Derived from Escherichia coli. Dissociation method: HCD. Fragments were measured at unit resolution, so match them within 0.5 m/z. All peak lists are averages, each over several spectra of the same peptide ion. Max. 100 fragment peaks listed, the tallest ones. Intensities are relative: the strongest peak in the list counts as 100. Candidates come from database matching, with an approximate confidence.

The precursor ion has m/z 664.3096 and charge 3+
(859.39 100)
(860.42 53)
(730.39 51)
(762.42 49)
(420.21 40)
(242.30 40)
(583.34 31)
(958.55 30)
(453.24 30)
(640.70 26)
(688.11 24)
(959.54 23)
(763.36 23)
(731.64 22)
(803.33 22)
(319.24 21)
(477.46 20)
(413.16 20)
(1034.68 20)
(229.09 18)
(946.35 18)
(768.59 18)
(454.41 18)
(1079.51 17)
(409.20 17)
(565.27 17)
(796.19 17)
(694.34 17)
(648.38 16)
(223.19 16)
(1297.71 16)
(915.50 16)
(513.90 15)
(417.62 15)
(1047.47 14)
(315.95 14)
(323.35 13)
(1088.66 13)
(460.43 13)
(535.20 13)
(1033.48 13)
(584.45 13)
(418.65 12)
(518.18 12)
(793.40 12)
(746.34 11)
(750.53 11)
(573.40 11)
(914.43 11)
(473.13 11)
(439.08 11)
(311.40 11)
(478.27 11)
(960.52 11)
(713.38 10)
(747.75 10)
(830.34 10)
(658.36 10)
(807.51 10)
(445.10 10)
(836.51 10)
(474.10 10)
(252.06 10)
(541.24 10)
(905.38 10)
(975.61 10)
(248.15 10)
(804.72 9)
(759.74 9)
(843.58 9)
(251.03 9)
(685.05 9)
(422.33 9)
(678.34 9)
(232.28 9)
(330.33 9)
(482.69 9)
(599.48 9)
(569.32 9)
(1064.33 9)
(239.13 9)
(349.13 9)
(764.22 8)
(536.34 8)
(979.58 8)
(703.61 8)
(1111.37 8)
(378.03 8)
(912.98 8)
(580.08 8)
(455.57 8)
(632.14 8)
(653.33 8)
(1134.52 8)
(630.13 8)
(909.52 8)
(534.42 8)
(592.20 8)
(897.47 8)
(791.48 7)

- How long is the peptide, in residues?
  Residues: 17.

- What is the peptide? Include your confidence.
  LQSYSDPNQVEFYTSGR
Estimated probability: 99%

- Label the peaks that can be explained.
  * 232.28 = y2
* 242.30 = b2
* 319.24 = y3
* 420.21 = y4
* 453.24 = b8²⁺
* 583.34 = y5
* 584.45 = y5 M+1
* 658.36 = parent-H2O³⁺
* 694.34 = b6
* 713.38 = y6-NH3
* 730.39 = y6
* 750.53 = y13²⁺
* 791.48 = b7
* 859.39 = y7
* 860.42 = y7 M+1
* 905.38 = b8
* 958.55 = y8
* 959.54 = y8 M+1
* 1033.48 = b9
* 1297.71 = y11

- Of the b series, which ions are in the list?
  b2, b6, b7, b8 and b9.

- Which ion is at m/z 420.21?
  The m/z 420.21 peak is y4, meaning the last 4 residues (TSGR), charge 1+.